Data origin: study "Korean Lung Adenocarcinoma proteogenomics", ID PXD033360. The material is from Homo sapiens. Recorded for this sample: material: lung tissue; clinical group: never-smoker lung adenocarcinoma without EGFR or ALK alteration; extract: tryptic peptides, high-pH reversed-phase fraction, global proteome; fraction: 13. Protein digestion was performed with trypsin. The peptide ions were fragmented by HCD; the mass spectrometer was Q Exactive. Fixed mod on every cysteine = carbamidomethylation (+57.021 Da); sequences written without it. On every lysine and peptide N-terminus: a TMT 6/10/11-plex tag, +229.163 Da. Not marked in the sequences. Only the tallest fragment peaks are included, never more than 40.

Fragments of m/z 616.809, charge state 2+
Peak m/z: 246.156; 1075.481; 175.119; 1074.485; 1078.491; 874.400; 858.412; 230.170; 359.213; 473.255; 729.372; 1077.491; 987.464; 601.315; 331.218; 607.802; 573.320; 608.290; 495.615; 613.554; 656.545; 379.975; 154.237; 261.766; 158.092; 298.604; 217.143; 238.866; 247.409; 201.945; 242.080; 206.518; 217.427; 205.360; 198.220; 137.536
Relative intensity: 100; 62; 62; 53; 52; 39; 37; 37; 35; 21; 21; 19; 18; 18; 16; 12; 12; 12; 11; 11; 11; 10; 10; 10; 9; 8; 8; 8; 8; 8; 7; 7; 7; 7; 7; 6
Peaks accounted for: y1-NH3 158.092, y1 175.119, cleaved tag 230.170, y2 246.156, a1 331.218, b1 359.213, b2 473.255, a3 573.320, b3 601.315, p-H2O^2+ 607.802, p-NH3^2+ 608.290, b4 729.372, b5 858.412, y7 874.400, b6 987.464
Best hit: ENQQEEAR
Assignment confidence: very strong
Mods: only the fixed ones | Bonds covered: 7 of 7 | From protein: 4-aminobutyrate aminotransferase, mitochondrial (ABAT, P80404) | Protein positions: 261-268 | Species: Homo sapiens | Precursor neutral mass: 1231.603 Da | Stretches of unproven order: none